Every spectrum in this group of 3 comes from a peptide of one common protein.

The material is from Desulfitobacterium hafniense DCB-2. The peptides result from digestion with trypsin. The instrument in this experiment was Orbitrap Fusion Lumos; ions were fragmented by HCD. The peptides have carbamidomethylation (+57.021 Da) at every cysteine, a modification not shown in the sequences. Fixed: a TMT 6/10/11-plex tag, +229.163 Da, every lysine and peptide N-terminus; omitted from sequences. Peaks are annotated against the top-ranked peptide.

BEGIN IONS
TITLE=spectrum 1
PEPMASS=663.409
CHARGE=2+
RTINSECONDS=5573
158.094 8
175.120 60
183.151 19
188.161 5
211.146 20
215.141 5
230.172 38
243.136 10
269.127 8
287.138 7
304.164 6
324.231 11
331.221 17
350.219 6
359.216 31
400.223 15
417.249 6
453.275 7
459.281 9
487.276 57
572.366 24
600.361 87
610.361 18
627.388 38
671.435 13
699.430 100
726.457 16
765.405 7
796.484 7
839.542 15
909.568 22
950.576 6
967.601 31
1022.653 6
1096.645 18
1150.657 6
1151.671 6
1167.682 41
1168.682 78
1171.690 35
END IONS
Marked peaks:
- b(4)+, 699.43
- b(3)+, 600.36
- y(1)+, 175.12
- b(2)+, 487.28
- y(5)+, 627.39
- tag ion, 230.17
- b(1)+, 359.22
- y(8)+, 967.60
- a(3)+, 572.37
- b(6)+, 909.57
- int PI, 211.15
- int PI-CO, 183.15
- y(5)-NH3+, 610.36
- a(1)+, 331.22
- y(6)+, 726.46
- y(7)+, 839.54
- y(3)-NH3+, 400.22
- a(4)+, 671.44
- int PIL, 324.23
- int LE, 243.14
- a(2)+, 459.28
- y(1)-NH3+, 158.09
- b(5)+, 796.48
- int PILE, 453.28
- y(2)-NH3+, 287.14
- y(8)-NH3+, 950.58
- y(3)+, 417.25
- y(2)+, 304.16
- b(7)+, 1022.65
- int LE-CO, 215.14
Possible identities:
1. EQLVPILER | 0.99

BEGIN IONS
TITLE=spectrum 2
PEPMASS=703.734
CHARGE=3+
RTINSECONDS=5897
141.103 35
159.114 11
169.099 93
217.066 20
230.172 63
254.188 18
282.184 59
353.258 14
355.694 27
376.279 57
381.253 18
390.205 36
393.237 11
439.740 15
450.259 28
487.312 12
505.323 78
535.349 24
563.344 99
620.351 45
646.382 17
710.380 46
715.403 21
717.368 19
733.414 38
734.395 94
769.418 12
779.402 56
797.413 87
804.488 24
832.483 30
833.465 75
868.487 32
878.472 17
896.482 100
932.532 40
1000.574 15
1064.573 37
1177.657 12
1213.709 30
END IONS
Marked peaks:
- b(6)+, 896.48
- b(3)+, 563.34
- y(4)+, 734.40
- int PA, 169.10
- b(5)+, 797.41
- y(2)+, 505.32
- y(5)+, 833.47
- tag ion, 230.17
- int PAI, 282.18
- y(1)+, 376.28
- b(5)-H2O+, 779.40
- b(4)+, 710.38
- y(3)+, 620.35
- y(6)+, 932.53
- b(5)-CH4SO+, 733.41
- b(8)+, 1064.57
- int PA-CO, 141.10
- a(6)+, 868.49
- y(9)+, 1213.71
- b(6)-CH4SO+, 832.48
- b(2)+, 450.26
- a(3)+, 535.35
- y(4)-NH3+, 717.37
- int VPAI, 381.25
- b(4)-CH4SO+, 646.38
- b(6)-H2O+, 878.47
- b(8)-CH4SO+, 1000.57
- b(9)+, 1177.66
- a(5)+, 769.42
- y(2)-H2O+, 487.31
- b(1)+, 393.24
Possible identities:
1. YGIM[+15.9949]SVPAIVVNDEK | 0.99

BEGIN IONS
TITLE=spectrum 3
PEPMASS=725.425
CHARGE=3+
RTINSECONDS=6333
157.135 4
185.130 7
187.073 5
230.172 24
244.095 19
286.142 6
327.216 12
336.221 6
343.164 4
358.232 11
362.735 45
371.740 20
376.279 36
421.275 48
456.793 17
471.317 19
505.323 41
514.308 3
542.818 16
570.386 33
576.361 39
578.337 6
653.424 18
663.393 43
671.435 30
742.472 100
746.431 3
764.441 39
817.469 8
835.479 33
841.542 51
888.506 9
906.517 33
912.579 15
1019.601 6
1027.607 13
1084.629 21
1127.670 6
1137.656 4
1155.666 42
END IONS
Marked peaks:
- b(5)+, 742.47
- b(6)+, 841.54
- y(4)+, 663.39
- b(10)+, 1155.67
- y(2)+, 505.32
- y(5)+, 764.44
- y(3)+, 576.36
- y(1)+, 376.28
- y(7)+, 906.52
- y(6)+, 835.48
- b(3)+, 570.39
- b(4)+, 671.44
- tag ion, 230.17
- b(9)+, 1084.63
- int ADG, 244.10
- b(2)+, 471.32
- b(4)-H2O+, 653.42
- b(7)+, 912.58
- b(8)+, 1027.61
- b(1)+, 358.23
- y(7)-H2O+, 888.51
- y(6)-H2O+, 817.47
- int AI, 185.13
- int VAD, 286.14
- a(10)+, 1127.67
- y(8)+, 1019.60
- int AD, 187.07
- int VADG, 343.16
- b(10)-H2O+, 1137.66
- int AI-CO, 157.14
- y(5)-H2O+, 746.43
Possible identities:
1. QLVTAVADGAIAATSAEK | 0.99

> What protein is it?
Alkyl hydroperoxide reductase F subunit (Dhaf_0477, B8FTZ5).

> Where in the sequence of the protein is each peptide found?
QLVTAVADGAIAATSAEK (289-306), EQLVPILER (354-362), YGIMSVPAIVVNDEK (524-538).

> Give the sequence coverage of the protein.
42 of 555 residues covered (8%).